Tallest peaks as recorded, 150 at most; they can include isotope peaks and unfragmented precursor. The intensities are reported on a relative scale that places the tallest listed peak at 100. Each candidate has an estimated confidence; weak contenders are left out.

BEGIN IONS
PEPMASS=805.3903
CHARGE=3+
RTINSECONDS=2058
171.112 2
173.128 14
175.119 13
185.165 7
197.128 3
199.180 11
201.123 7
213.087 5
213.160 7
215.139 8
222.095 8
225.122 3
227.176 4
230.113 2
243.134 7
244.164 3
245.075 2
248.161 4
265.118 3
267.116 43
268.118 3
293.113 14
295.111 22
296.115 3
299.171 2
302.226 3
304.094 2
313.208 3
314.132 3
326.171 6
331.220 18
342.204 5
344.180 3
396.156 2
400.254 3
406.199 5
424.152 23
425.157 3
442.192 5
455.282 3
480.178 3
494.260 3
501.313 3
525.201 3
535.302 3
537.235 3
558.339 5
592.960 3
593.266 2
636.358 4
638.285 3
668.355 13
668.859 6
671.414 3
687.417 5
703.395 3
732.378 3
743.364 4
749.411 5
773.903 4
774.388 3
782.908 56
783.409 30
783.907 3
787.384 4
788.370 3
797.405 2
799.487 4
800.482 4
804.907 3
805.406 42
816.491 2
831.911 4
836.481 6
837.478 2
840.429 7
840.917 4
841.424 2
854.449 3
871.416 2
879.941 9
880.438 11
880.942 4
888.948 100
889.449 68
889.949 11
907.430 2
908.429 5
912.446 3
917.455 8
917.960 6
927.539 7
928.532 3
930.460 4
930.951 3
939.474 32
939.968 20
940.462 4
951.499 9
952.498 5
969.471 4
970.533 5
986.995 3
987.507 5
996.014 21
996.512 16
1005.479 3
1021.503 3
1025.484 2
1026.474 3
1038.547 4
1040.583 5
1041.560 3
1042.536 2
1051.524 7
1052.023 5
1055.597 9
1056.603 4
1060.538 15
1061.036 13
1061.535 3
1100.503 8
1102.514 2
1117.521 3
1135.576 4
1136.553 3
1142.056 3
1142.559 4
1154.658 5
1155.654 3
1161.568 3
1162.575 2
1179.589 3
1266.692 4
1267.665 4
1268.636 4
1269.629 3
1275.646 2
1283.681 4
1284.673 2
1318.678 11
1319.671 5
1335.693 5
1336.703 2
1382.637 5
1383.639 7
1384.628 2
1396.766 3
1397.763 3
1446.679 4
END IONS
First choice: MYELTPDTQPSLLSTFSGDRR 0.99
Modified residues: none; Bond coverage: 12 of 20
Peak labels:
* 173.13 = SL-CO internal
* 175.12 = y1
* 197.13 = LT-H2O internal
* 199.18 = LL-CO internal
* 201.12 = SL internal
* 213.09 = PD internal
* 215.14 = LT internal
* 227.18 = LL internal
* 230.11 = TQ internal
* 243.13 = y4-H2O^2
* 265.12 = YE-CO internal
* 267.12 = a2
* 268.12 = a2 iso1
* 293.11 = YE internal
* 295.11 = b2
* 296.12 = b2 iso1
* 313.21 = y2-H2O
* 314.13 = TPD internal
* 326.17 = ELT-H2O internal
* 331.22 = y2
* 344.18 = ELT internal
* 396.16 = a3
* 406.20 = YEL internal
* 424.15 = b3
* 425.16 = b3 iso1
* 442.19 = PDTQ internal
* 537.24 = b4
* 638.29 = b5
* 668.36 = y12^2
* 668.86 = y12^2 iso1
* 732.38 = y13^2
* 773.90 = y14-H2O^2
* 774.39 = y14-NH3^2
* 782.91 = y14^2
* 783.41 = y14^2 iso1
* 783.91 = y14^2 iso2
* 831.91 = y15-NH3^2
* 840.43 = y15^2
* 879.94 = y16-H2O^2
* 880.44 = y16-NH3^2
* 880.94 = y16-NH3^2 iso1
* 888.95 = y16^2
* 889.45 = y16^2 iso1
* 889.95 = y16^2 iso2
* 907.43 = y8-H2O
* 908.43 = y8-NH3
* 930.46 = y17-H2O^2
* 930.95 = y17-NH3^2
* 939.47 = y17^2
* 939.97 = y17^2 iso1
* 940.46 = y17^2 iso2
* 987.00 = y18-H2O^2
* 987.51 = y18-NH3^2
* 996.01 = y18^2
* 996.51 = y18^2 iso1
* 1021.50 = y9-NH3
* 1038.55 = y9
* 1051.52 = y19-H2O^2
* 1052.02 = y19-H2O^2 iso1
* 1060.54 = y19^2
* 1061.04 = y19^2 iso1
* 1061.54 = y19^2 iso2
* 1142.06 = y20^2
* 1142.56 = y20^2 iso1
* 1318.68 = y12-NH3
* 1319.67 = y12-NH3 iso1
* 1335.69 = y12
* 1336.70 = y12 iso1

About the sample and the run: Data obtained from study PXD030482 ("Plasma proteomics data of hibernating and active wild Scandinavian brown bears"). The sample material stems from Ursus arctos arctos. The sample: material: blood plasma (EDTA); extract: 50K MWCO filter permeate. Protein cleavage by trypsin. MS instrument: Q Exactive HF | fragmentation: HCD.